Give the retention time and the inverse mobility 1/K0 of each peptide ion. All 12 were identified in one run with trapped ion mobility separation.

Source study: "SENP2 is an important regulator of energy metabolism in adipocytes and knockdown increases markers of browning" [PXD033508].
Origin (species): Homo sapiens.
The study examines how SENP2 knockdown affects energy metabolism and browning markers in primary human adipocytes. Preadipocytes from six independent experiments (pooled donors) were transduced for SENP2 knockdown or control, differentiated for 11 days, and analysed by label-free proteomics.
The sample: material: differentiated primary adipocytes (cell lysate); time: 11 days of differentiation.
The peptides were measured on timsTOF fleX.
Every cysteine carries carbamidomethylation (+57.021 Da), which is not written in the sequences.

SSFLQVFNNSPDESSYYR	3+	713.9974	55.6	0.844
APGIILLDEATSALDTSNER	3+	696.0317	72.3	0.929
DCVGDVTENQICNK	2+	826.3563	14.1	1.006
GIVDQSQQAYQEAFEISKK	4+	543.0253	43.8	0.799
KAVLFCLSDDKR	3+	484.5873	21.0	0.768
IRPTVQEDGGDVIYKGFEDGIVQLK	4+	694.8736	52.3	0.941
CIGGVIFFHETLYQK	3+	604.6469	50.9	0.892
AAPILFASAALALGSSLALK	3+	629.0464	80.9	0.975
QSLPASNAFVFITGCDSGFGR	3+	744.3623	68.2	0.969
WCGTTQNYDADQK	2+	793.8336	8.0	0.988
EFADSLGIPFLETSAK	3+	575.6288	71.5	0.857
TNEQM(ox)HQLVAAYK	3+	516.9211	7.5	0.830